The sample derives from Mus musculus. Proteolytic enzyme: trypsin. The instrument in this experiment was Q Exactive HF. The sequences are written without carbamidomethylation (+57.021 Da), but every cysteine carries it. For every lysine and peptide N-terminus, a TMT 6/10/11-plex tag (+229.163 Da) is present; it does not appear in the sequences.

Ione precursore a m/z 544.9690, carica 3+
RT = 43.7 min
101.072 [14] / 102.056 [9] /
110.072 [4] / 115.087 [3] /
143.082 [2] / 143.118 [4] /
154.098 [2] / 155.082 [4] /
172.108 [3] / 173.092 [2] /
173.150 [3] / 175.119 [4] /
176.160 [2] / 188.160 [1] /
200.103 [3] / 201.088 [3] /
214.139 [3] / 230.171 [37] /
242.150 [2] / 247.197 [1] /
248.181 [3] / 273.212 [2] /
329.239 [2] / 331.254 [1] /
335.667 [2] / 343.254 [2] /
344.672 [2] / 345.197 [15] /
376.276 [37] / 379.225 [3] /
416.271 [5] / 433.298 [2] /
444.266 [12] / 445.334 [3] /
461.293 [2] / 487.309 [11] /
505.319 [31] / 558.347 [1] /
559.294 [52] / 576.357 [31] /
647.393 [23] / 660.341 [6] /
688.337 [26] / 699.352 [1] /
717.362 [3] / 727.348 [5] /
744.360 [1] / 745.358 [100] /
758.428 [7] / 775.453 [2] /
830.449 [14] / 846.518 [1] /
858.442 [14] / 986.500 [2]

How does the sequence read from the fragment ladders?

The precursor at m/z 544.9690 with charge 3+ has a neutral mass of 1631.885 Da.

y ions, from the C-terminus, starting at water plus a proton (19.018):
y1 376.276: +357.258 = K(+229.16)
y2 505.319: +129.043 = E
y3 576.357: +71.038 = A
y4 647.393: +71.036 = A
y5 775.453: +128.060 = Q
From the end of the y ladder to the whole peptide (MH+): 857.44 = a gap that this step does not resolve

With a proton (1.007) as the starting point, the b ladder from the N-terminus reads:
b1 345.197: +344.190 = D with the terminal +229.16
b2 444.266: +99.069 = V
b3 559.294: +115.028 = D
b4 688.337: +129.043 = E
b5 745.358: +57.021 = G
b6 858.442: +113.084 = L/I
b7 986.500: +128.058 = Q

Peptide match DVDEGLQAAEK; calc. mass 1631.877 Da. The mass differences alone cannot distinguish L from I.

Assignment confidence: 0.99
Identified fragments: 745.36: b5 | 559.29: b3 | 376.28: y1 | 230.17: cleaved tag | 576.36: y3 | 505.32: y2 | 688.34: b4 | 647.39: y4 | 345.20: b1 | 101.07: immonium Q | 858.44: b6 | 830.45: a6 | 444.27: b2 | 487.31: y2-H2O | 102.06: immonium E | 758.43: y5-NH3 | 660.34: a4 | 727.35: b5-H2O | 416.27: a2 | 717.36: a5 | 379.23: y5-H2O^2 | 115.09: int(AA-CO) | 201.09: int(AE) | 200.10: int(QA) | 172.11: int(QA-CO) | 775.45: y5 | 986.50: b7 | 143.08: int(AA) | 173.09: int(AE-CO) | 242.15: int(LQ) | 558.35: y3-H2O